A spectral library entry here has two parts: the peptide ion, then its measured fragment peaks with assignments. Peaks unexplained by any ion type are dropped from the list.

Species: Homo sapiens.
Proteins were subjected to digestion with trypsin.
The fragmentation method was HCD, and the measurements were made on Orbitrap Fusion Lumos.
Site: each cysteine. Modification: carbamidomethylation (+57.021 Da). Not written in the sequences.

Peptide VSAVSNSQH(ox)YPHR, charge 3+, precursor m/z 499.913
131.0817 9 int(SA-CO)
136.0760 39 immonium Y
159.0770 10 int(SA)
159.1133 100 a2+
169.0976 19 b2-H2O+
175.1195 39 y1+
187.1084 36 b2+
240.1352 24 b3-H2O+
258.1459 16 b3+
409.2328 41 y3+
571.2622 11 y9++
571.7606 15 y9++ isotope
572.2973 18 y4+
725.3543 16 y5+
940.4426 9 y7+
1141.5151 12 y9+
How sure: probable, 90%